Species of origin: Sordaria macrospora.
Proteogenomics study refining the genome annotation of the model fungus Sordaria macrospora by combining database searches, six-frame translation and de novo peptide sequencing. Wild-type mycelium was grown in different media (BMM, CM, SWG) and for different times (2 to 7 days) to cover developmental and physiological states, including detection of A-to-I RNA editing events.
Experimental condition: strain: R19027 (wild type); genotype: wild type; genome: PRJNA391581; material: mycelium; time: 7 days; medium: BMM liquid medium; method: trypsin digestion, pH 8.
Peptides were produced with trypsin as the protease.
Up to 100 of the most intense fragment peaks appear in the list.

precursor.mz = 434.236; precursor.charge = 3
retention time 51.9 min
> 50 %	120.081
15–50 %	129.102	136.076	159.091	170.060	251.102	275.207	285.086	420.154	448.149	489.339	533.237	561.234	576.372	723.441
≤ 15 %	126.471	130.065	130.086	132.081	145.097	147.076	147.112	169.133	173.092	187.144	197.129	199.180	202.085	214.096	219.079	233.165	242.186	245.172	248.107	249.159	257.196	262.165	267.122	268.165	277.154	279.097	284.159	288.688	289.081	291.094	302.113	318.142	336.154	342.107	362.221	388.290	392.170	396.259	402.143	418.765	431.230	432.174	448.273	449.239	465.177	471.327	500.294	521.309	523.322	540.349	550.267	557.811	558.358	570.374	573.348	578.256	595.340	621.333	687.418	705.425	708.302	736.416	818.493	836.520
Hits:
1. WDYIFSTIKK	very high, 99%
PTMs: none
Chemical formula: C64H93N13O16
Explained intensity: 67%
Bonds covered: 9 of 9
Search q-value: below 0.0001
From protein: Malate synthase (SMACR_05223, A0A8S8ZTF3)
Protein positions: 279-288
Species: Sordaria macrospora
Precursor neutral mass: 1299.686 Da
Labelled peaks: [(120.081, "immonium F"), (159.091, "immonium W"), (576.372, "y5"), (723.441, "y6"), (129.102, "y1-H2O"), (251.102, "int(DY-CO)"), (275.207, "y2"), (136.076, "immonium Y"), (489.339, "y4"), (465.177, "b3"), (249.159, "int(YI-CO)"), (836.520, "y7"), (302.113, "b2"), (279.097, "int(DY)"), (388.290, "y3"), (242.186, "int(IK)"), (147.112, "y1"), (318.142, "int(FST-H2O)"), (130.086, "y1-NH3"), (705.425, "y6-H2O"), (257.196, "y2-H2O"), (558.358, "y5-H2O"), (362.221, "y6²⁺"), (288.688, "y5²⁺"), (277.154, "int(YI)"), (245.172, "y4²⁺"), (550.267, "a4"), (336.154, "int(FST)"), (500.294, "y8²⁺"), (449.239, "int(IFST)"), (471.327, "y4-H2O"), (418.765, "y7²⁺"), (557.811, "y9²⁺"), (578.256, "b4")]